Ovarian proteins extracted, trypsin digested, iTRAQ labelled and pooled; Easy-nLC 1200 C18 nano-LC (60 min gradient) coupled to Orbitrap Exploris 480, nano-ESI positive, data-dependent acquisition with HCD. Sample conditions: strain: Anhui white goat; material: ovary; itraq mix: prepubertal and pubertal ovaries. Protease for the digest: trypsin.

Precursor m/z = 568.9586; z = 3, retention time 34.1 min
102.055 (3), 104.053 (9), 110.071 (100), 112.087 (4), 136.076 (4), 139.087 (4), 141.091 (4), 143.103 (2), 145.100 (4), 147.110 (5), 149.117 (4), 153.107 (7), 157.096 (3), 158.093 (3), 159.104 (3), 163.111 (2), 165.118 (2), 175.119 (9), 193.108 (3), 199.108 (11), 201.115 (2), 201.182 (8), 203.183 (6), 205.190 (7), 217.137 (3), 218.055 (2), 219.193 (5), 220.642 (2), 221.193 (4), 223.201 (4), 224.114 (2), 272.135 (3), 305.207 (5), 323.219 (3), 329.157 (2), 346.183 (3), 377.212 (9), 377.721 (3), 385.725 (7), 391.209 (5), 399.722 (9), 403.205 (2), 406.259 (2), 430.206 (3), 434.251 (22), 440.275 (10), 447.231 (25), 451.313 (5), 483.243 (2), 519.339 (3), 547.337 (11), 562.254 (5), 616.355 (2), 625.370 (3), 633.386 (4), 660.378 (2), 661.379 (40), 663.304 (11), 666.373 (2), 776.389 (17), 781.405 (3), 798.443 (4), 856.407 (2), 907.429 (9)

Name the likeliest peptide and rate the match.
[+304.2054]-ELNHMLTDTGNR [99%]

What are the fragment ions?
175.119 y1, 346.183 y3, 447.231 y4, 562.254 y5, 663.304 y6, 776.389 y7, 907.429 y8, 434.251 b1, 547.337 b2, 661.379 b3, 798.443 b4, 399.722 b4^2+, 158.093 y1-17, 272.135 y2-17, 329.157 y3-17, 430.206 y4-17, 781.405 b4-17, 391.209 b4-17^2+, 406.259 a1, 519.339 a2, 633.386 a3, 102.055 imm E, 104.053 imm M, 110.071 imm H, 112.087 imm R-17

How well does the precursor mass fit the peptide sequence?
-1.6 ppm, based on a calculated m/z of 568.9595.

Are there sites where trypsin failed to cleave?
Zero.

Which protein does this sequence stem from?
Protein S100 (A0A8C2R5P8), residues 45 to 56; it is shared, with other genes numbering 1.